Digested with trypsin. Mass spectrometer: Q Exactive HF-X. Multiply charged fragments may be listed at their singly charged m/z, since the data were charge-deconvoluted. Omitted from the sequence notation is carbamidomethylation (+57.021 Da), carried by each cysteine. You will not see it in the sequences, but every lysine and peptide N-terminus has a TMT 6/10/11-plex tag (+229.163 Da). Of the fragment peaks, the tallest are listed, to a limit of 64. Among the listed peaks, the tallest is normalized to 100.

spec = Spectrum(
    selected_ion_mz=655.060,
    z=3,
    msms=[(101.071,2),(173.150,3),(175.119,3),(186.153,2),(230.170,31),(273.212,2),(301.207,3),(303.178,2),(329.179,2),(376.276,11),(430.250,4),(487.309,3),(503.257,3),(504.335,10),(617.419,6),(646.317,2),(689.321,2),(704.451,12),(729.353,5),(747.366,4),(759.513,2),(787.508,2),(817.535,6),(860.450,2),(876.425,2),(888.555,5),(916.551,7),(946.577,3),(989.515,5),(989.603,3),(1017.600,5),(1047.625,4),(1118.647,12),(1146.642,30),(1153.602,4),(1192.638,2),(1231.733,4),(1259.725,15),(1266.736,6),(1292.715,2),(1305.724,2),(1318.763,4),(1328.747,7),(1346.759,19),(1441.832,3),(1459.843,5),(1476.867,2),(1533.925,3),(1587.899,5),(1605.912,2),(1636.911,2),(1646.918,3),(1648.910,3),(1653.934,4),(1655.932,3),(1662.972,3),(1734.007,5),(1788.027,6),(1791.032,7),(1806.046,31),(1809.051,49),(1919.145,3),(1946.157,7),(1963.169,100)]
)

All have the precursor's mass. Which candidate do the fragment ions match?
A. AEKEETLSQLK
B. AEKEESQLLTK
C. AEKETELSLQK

The peptide is AEKETELSLQK (C).

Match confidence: very strong, 99%
Fragment matches: 376.276 [y(1)], 504.335 [y(2)], 617.419 [y(3)], 704.451 [y(4)], 817.535 [y(5)], 946.577 [y(6)], 1047.625 [y(7)], 1533.925 [y(9)], 1662.972 [y(10)], 301.207 [b(1)], 430.250 [b(2)], 787.508 [b(3)], 916.551 [b(4)], 1017.600 [b(5)], 1146.642 [b(6)], 1259.725 [b(7)], 1346.759 [b(8)], 1459.843 [b(9)], 1587.899 [b(10)], 487.309 [y(2)-17], 1328.747 [b(8)-18], 1441.832 [b(9)-18], 273.212 [a(1)], 759.513 [a(3)], 888.555 [a(4)], 989.603 [a(5)], 1118.647 [a(6)], 1231.733 [a(7)], 1318.763 [a(8)], 1963.169 [precursor], 101.071 [imm(Q)], 230.170 [tag ion]